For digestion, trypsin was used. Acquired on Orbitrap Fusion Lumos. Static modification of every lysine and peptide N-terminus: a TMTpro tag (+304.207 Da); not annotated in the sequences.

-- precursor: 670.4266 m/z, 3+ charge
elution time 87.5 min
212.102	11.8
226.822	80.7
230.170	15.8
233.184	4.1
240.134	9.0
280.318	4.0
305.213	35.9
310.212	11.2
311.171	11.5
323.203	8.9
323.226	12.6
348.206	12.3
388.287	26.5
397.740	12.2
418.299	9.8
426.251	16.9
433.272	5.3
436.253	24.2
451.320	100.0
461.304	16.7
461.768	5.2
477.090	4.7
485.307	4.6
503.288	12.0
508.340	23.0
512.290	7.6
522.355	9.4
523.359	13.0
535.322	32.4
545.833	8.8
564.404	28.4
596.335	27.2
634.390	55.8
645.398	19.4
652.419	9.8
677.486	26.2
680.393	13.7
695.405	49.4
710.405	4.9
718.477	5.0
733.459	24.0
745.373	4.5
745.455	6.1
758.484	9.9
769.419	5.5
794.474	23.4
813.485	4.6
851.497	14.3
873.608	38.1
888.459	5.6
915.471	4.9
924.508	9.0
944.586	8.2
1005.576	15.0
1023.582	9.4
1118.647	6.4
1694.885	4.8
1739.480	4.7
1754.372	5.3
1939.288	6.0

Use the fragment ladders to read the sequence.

The precursor has m/z 670.4266 and charge 3+, which gives a neutral mass of 2008.258 Da.

Here is the y series, read from the C-terminus and starting from water plus a proton (19.018):
y1 451.320: +432.302 = K(+304.21)
y2 564.404: +113.084 = L/I
y3 677.486: +113.082 = L/I
y5 873.608: +196.122 = a gap that fits P + V (order open)
Subtracting the last y ion from MH+: 1135.66 = residues left unassigned

Starting from a proton (1.007), the b series reads from the N-terminus:
b1 433.272: +432.265 = Q with the terminal +304.21
b2 596.335: +163.063 = Y
b3 695.405: +99.070 = V
b4 794.474: +99.069 = V
b5 851.497: +57.023 = G
b7 1023.582: +172.085 = a gap that fits A + T (order open)

Between the cleavages of b 1023.582 and y 873.608, by the precursor mass: 113.08 = L/I

That gives QYVVG[172.085]L[196.122]LLK; these steps do not settle the rest. L stands for leucine or isoleucine, which have the same mass.

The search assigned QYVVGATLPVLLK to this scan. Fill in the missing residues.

172.085: AT, 172.085 by calculation
196.122: PV, 196.121 by calculation
Whole peptide: calculated 2008.258 Da, measured 2008.258.

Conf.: 99%
Ion assignments: 451.320 -> y1, 564.404 -> y2, 677.486 -> y3, 873.608 -> y5, 433.272 -> b1, 596.335 -> b2, 695.405 -> b3, 794.474 -> b4, 851.497 -> b5, 1023.582 -> b7, 1005.576 -> b7-H2O, 1118.647 -> b8-H2O, 310.212 -> int(LPV), 305.213 -> intact tag